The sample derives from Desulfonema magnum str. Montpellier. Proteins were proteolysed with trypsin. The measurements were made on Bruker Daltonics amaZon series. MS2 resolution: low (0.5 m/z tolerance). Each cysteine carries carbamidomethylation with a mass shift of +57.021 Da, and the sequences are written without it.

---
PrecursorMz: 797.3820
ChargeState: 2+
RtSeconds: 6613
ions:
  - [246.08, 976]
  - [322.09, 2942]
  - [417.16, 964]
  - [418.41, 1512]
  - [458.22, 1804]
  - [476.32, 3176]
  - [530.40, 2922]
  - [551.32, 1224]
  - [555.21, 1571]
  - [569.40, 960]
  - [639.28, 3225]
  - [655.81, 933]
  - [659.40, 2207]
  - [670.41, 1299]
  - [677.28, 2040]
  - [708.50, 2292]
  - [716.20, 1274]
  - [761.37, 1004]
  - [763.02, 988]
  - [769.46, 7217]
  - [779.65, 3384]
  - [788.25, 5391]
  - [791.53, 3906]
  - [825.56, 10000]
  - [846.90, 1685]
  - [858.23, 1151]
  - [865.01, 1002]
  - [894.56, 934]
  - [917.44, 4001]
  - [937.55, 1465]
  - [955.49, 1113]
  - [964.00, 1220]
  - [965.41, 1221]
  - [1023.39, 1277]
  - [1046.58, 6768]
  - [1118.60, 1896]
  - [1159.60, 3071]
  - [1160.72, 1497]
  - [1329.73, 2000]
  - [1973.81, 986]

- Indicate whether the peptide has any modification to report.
  None.

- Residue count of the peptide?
  13 residues long.

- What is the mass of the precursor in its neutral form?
  Take the m/z, subtract 1.00728, multiply what remains by 2, and you get 1592.749 Da.

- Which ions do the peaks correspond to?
  246.08 y2+, 322.09 b3+, 417.16 b4-H2O+, 458.22 y4-H2O+, 476.32 y4+, 530.40 b5-H2O+, 639.28 y5+, 659.40 b6-H2O+, 677.28 b6+, 788.25 p-H2O++, 917.44 y7+, 937.55 b8-H2O+, 955.49 b8+, 1046.58 y8+, 1118.60 b9+, 1159.60 y9+, 1160.72 y9+ 13C, 1329.73 y11+

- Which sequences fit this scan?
  #1 TYGLLEDYYTEAR, confident, 99%

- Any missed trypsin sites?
  No missed cleavages.

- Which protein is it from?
  4Fe-4S dicluster domain-containing protein (dnm_036620, A0A975GP77), residues 737 to 749.